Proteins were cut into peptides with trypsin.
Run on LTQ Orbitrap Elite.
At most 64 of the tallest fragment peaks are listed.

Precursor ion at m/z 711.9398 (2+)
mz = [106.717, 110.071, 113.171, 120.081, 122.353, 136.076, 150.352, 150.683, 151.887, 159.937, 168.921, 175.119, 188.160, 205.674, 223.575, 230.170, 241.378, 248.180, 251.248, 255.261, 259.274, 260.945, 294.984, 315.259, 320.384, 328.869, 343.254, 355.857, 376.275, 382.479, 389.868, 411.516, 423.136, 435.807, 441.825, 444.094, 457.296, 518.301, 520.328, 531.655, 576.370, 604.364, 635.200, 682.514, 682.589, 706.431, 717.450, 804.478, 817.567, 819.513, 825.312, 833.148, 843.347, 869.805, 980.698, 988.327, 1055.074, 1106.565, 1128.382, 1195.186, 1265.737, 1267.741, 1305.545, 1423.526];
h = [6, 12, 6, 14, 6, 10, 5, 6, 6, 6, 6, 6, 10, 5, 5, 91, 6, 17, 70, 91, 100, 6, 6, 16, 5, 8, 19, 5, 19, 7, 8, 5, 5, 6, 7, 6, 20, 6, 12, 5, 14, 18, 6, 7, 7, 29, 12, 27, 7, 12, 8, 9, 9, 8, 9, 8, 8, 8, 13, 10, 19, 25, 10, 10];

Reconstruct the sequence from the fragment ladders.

The precursor appears at m/z 711.9398 with charge 2+; its neutral mass is 1421.865 Da.

y series, read from the C-terminus, starting from water plus a proton (19.018):
y1 376.275: +357.257 = K(+229.16)
y3 520.328: +144.053 = possibly G + S
y5 706.431: +186.103 = possibly S + V
y6 819.513: +113.082 = L/I
From: last y ion; to: whole peptide (MH+); difference: 603.36 = an unread stretch

b series, N-terminal end first, starting from the mass of a proton (1.007):
b1 343.254: +342.247 = L/I with the terminal +229.16
b2 457.296: +114.042 = N
b3 604.364: +147.068 = F
b4 717.450: +113.086 = L/I
b5 804.478: +87.028 = S

Joining the ladders at b 804.478 and y 520.328: 99.07 = V

Putting the steps together: (tmt)-LNFLSV(144.053 Da)K(tmt). This is not a full sequence. Read L as L or I.

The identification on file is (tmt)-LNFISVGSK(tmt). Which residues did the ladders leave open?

The gap of 144.053 is GS, calculated 144.053.
The whole peptide comes to 1421.865 Da, against 1421.865 measured.

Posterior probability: 99%
Fragment assignments: 230.170 [intact tag]; 706.431 [y5]; 804.478 [b5]; 457.296 [b2]; 376.275 [y1]; 343.254 [b1]; 604.364 [b3]; 315.259 [a1]; 576.370 [a3]; 120.081 [F immonium]; 717.450 [b4]; 520.328 [y3]; 819.513 [y6]